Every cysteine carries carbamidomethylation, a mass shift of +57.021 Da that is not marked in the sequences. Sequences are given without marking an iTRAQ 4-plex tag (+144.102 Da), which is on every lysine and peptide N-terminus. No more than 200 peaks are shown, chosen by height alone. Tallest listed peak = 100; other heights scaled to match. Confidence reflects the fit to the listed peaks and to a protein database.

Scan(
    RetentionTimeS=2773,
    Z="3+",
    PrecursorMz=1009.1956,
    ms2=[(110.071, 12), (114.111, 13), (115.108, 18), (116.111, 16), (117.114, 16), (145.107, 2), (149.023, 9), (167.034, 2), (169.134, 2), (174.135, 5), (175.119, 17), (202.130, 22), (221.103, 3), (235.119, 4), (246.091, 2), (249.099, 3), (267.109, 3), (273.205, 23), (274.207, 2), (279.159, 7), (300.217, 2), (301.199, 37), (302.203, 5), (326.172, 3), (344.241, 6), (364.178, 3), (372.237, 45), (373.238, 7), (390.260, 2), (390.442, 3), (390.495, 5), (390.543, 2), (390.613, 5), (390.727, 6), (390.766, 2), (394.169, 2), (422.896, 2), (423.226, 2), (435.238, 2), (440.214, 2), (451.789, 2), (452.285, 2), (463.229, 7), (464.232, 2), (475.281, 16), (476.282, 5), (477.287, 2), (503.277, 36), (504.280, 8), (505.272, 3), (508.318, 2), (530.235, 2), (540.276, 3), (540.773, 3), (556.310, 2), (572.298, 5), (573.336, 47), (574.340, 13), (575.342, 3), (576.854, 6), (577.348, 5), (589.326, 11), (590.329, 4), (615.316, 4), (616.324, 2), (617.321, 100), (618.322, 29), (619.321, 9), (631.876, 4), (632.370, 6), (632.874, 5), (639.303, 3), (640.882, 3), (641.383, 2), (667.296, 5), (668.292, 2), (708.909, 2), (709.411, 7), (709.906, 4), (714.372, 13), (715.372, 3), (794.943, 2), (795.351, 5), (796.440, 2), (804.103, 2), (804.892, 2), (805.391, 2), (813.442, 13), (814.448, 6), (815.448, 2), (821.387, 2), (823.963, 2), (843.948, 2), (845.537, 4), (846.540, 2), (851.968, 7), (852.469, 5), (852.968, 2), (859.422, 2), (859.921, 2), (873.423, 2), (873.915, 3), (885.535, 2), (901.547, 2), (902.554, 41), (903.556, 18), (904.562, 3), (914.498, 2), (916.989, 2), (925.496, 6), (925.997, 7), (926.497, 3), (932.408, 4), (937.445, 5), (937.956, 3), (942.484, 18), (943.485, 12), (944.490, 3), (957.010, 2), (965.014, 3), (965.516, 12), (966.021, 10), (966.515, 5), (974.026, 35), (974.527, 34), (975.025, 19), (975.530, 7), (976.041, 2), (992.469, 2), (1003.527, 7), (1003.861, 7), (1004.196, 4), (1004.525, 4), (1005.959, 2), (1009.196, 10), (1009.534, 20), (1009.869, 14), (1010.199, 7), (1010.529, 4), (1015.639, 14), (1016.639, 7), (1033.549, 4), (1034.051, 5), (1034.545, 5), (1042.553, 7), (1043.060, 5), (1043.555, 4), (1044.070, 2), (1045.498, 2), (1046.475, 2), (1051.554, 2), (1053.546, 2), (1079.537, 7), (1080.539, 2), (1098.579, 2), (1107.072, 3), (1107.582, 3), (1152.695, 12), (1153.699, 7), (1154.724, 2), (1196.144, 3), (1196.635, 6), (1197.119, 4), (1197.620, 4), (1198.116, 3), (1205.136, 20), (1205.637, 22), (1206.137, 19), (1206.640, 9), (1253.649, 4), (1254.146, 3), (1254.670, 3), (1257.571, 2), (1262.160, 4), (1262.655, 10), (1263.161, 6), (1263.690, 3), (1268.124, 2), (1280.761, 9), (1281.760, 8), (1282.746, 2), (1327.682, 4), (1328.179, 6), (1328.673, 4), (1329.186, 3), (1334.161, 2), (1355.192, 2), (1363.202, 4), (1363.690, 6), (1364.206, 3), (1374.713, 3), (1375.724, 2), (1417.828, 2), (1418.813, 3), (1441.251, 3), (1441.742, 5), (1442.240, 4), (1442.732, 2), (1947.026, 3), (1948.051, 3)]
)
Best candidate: GVAMNPVEHPFGGGNHQHIGKPSTIR, 99%
Modified residues: only the fixed ones
Formula: C127[13C]6H209N41[15N]2O36S
Calculated monoisotopic mass: 3024.5708 Da
Cleavages seen: 20 of 25
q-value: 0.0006
Protein: Large ribosomal subunit protein uL2 (RPL8, P62917)
Position in protein: 201-226
Taxon: Homo sapiens
Peak identities: y1+ (175.12); y5+ (573.34); y6+ (845.54); y7+ (902.55); y8+ (1015.64); y8++ (508.32); y9+ (1152.70); y9++ (576.85); y10+ (1280.76); y10++ (640.88); y11+ (1417.83); y11++ (709.41); y13++ (794.94); y15++ (851.97); y16++ (925.50); y17+ (1947.03); y17++ (974.03); y18++ (1042.55); y19++ (1107.07); y21++ (1205.14); y22++ (1262.16); y23++ (1327.68); y24++ (1363.20); b1+ (202.13); b2+ (301.20); b3+ (372.24); b4+ (503.28); b5+ (617.32); b6+ (714.37); b7+ (813.44); b8+ (942.48); b9+ (1079.54); b9++ (540.28); b15++ (804.89); b16++ (873.42); b17++ (937.45); y5-NH3+ (556.31); y7-NH3+ (885.54); y10-H2O++ (631.88); y10-NH3++ (632.37); y16-NH3++ (916.99); y17-H2O++ (965.01); y17-NH3++ (965.52); y18-H2O++ (1033.55); y21-H2O++ (1196.14); y21-NH3++ (1196.64); y22-NH3++ (1253.65); a1+ (174.14); a2+ (273.21); a3+ (344.24); a4+ (475.28); a5+ (589.33); a9+ (1051.55); p-NH3+++ (1003.53); p+++ (1009.20); int(HP) (235.12); int(MN) (246.09); int(EH-H2O) (249.10); int(EH) (267.11); int(PVE) (326.17); int(NPVE) (440.21); int(PVEH) (463.23); int(PFGGGN) (530.24); imm H (110.07); tag reporter (114.11); tag reporter (115.11); tag reporter (116.11); tag reporter (117.11); a2+ isotope (274.21); b2+ isotope (302.20); b3+ isotope (373.24); int(PVEH) isotope (464.23); a4+ isotope (476.28); a4+ 2nd isotope (477.29); b4+ isotope (504.28); b9++ isotope (540.77); y5+ isotope (574.34); y5+ 2nd isotope (575.34); a5+ isotope (590.33); b5+ isotope (618.32); b5+ 2nd isotope (619.32); y10-NH3++ isotope (632.87); y10++ isotope (641.38); b6+ isotope (715.37); b15++ isotope (805.39); b7+ isotope (814.45); b7+ 2nd isotope (815.45); y6+ isotope (846.54); y15++ isotope (852.47); y15++ 2nd isotope (852.97); y7+ isotope (903.56); y7+ 2nd isotope (904.56); y16++ isotope (926.00); y16++ 2nd isotope (926.50); b8+ isotope (943.49); b8+ 2nd isotope (944.49); y17-NH3++ isotope (966.02); y17-NH3++ 2nd isotope (966.52); y17++ isotope (974.53); y17++ 2nd isotope (975.03); y17++ 3rd isotope (975.53); p-NH3+++ isotope (1003.86); p-NH3+++ 2nd isotope (1004.20); p-NH3+++ 3rd isotope (1004.53); p+++ isotope (1009.53); p+++ 2nd isotope (1009.87); p+++ 3rd isotope (1010.20); y8+ isotope (1016.64); y18-H2O++ isotope (1034.05); y18-H2O++ 2nd isotope (1034.55); y18++ isotope (1043.06); y18++ 2nd isotope (1043.56); b9+ isotope (1080.54); y19++ isotope (1107.58); y9+ isotope (1153.70); y21++ isotope (1205.64); y21++ 2nd isotope (1206.14); y21++ 3rd isotope (1206.64); y22-NH3++ isotope (1254.15); y22++ isotope (1262.66); y22++ 2nd isotope (1263.16); y10+ isotope (1281.76); y23++ isotope (1328.18); y23++ 2nd isotope (1328.67); y23++ 3rd isotope (1329.19)

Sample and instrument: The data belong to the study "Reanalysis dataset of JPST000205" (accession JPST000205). The specimen is from Homo sapiens. Sample details: strain: HCT116; material: cells; health: colorectal cancer; itraq mix: metastatic clone (116, 117) vs non-metastatic parent clone (114, 115). Proteins were proteolysed with trypsin. Data acquired on LTQ Orbitrap Velos.